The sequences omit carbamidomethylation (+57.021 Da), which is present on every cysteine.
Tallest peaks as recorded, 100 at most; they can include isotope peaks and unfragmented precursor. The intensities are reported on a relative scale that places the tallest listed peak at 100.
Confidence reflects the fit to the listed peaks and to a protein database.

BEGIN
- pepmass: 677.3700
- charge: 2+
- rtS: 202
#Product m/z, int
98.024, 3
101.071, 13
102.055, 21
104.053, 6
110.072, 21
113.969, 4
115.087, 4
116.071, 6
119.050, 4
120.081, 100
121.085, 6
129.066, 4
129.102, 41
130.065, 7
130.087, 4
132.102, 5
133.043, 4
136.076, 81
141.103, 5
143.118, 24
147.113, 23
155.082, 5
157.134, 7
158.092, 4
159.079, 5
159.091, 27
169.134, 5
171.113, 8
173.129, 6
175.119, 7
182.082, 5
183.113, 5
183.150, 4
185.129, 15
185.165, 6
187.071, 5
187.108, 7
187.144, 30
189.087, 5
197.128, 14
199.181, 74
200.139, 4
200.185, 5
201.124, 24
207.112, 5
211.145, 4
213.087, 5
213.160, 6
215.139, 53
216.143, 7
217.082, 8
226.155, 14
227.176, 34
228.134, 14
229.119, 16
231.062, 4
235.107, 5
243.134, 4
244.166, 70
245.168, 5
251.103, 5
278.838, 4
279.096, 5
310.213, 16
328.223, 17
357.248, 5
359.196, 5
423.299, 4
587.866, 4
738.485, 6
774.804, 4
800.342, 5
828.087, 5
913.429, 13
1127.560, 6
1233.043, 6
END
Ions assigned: 147.113 = y1; 244.166 = y2; 359.196 = y3; 800.342 = y6; 913.429 = y7; 1127.560 = y9; 227.176 = b2; 328.223 = b3; 129.102 = y1-H2O; 130.087 = y1-NH3; 226.155 = y2-H2O; 310.213 = b3-H2O; 423.299 = b4-H2O; 199.181 = a2; 136.076 = imm Y; 200.185 = a2 isotope; 245.168 = y2 isotope
Sequences that fit:
1. LLTLLDYYDPK - 99%
Mods: none
Chemical formula: C65H100N12O19
Precursor error: +2.0 ppm
Precursor neutral mass: 1352.725 Da
Order not fixed by the main ion series: D6-Y8

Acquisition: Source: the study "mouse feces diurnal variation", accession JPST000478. Experimental condition: organism: Mus musculus; material: feces. Cleaved with trypsin. The mass spectrometer was Q Exactive.